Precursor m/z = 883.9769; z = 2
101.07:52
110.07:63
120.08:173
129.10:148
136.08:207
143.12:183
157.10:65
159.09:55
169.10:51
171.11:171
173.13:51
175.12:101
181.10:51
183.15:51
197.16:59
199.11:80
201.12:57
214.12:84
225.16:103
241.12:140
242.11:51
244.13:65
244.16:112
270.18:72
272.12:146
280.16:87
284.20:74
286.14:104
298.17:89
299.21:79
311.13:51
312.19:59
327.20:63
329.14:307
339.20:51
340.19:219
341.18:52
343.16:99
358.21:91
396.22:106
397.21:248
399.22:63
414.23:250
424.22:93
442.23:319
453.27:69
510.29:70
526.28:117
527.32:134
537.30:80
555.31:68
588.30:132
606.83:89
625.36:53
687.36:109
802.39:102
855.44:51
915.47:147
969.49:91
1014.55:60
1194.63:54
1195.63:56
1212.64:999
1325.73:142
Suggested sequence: DGVGLLPTVLDVTENPK
P(correct): 0.99
Modifications: none
Formula: C78H131N19O27
Intensity explained: 69%
Bond coverage: 11 of 16
Observed mass: 1765.939 Da
Assigned peaks: y2 +PK (244.16), y3 +N (358.21), y5 +TE (588.30), y6 +V (687.36), y7 +D (802.39), y8 +L (915.47), y9 +V (1014.55), y11 +PT (1212.64), y11^2 (606.83), y12 +L (1325.73), b3 +DGV (272.12), b4 +G (329.14), b5 +L (442.23), b6 +L (555.31), y1-18 (129.10), y3-17 (341.18), y11-18 (1194.63), b4-18 (311.13), b5-18 (424.22), b6-18 (537.30), a3 (244.13), a5 (414.23), a6 (527.32), int. GL-28 (143.12), int. GV (157.10), int. GL (171.11), int. TV-28 (173.13), int. PT-18 (181.10), int. PT (199.11), int. TV (201.12), int. GVG (214.12), int. VGL (270.18), int. PTV-18 (280.16), int. GLL (284.20), int. PTV (298.17), int. LPT (312.19), int. GVGL (327.20), int. PTVLD (526.28), int. PTVLDV (625.36), y11-18 iso1 (1195.63)

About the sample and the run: The digesting enzyme was trypsin. Precursors were fragmented using HCD; instrument: Q Exactive HF.